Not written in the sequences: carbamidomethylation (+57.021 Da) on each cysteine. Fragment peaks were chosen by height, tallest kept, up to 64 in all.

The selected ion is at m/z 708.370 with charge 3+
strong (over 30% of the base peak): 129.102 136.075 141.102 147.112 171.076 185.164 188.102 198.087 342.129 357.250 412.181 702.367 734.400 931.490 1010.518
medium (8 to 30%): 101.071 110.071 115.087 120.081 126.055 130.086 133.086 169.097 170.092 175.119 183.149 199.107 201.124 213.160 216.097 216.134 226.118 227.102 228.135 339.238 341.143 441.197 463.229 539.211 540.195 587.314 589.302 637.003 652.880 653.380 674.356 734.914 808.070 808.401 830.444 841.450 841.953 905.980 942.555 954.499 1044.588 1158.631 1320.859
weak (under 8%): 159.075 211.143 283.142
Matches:
1. QSPEDVYFSKSEQLKPLK (confidence 90%)
Chemical formula: C96H151N23O31
Calculated mass: 2122.0946 Da
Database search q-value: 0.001
Protein match: Ephrin type-A receptor 2 (EPHA2, P29317)
Taxon: Homo sapiens
Neutral mass: 2122.088 Da
Residues whose order the peaks leave open: Q1-S2, D5-V6, F8-K10, S11-K15, P16-L17
Assigned peaks:
101.071	a1
120.081	F immonium
129.102	y1-H2O
130.086	y1-NH3
136.075	Y immonium
147.112	y1
188.102	a2
198.087	b2-H2O
216.097	b2
339.238	y3-H2O
342.129	internal PED
357.250	y3
441.197	internal PEDV
539.211	b5-H2O
540.195	b5-NH3
652.880	y11 2+
653.380	y11 2+ 13C
702.367	p-H2O 3+
734.400	y12 2+
841.450	y14 2+
841.953	y14 2+ 13C
905.980	y15 2+
942.555	y8
954.499	y16 2+

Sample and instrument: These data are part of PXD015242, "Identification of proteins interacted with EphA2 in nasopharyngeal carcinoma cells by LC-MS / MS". The specimen is from Homo sapiens. The sample: strain: 5-8F nasopharyngeal carcinoma cell line; material: cell lysate; health: nasopharyngeal carcinoma; extract: anti-EphA2 co-immunoprecipitate, SDS-PAGE in-gel tryptic digest. Digestion was done with trypsin. Precursors were fragmented using HCD; instrument: Q Exactive.